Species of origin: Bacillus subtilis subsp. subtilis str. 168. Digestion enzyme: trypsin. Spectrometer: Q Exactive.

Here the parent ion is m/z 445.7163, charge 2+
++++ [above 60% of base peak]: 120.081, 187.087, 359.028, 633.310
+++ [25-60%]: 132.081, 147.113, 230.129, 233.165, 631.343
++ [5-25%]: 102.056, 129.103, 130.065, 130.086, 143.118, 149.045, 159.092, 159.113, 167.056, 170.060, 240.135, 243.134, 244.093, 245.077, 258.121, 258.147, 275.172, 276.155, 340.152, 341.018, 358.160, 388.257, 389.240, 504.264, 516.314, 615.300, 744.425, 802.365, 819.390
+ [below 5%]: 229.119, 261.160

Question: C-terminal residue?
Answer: Residue: lysine (K).

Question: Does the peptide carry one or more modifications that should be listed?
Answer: No reportable modification.

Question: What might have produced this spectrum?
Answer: AWEDLEK
Certainty: very strong, 99%

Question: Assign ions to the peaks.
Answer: 147.113 y1, 276.155 y2, 389.240 y3, 504.264 y4, 633.310 y5, 819.390 y6, 258.121 b2, 129.103 y1-H2O, 130.086 y1-NH3, 258.147 y2-H2O, 615.300 y5-H2O, 802.365 y6-NH3, 230.129 a2, 340.152 EDL-H2O internal, 358.160 EDL internal, 102.056 immonium E, 159.092 immonium W

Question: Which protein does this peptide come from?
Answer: Small ribosomal subunit protein bS1 homolog (ypfD, P38494), residues 91 to 97.

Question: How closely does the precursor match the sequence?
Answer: Error -0.1 ppm vs. calculated m/z 445.7164.

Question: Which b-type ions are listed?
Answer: b2.

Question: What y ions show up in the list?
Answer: y1, y2, y3, y4, y5 and y6.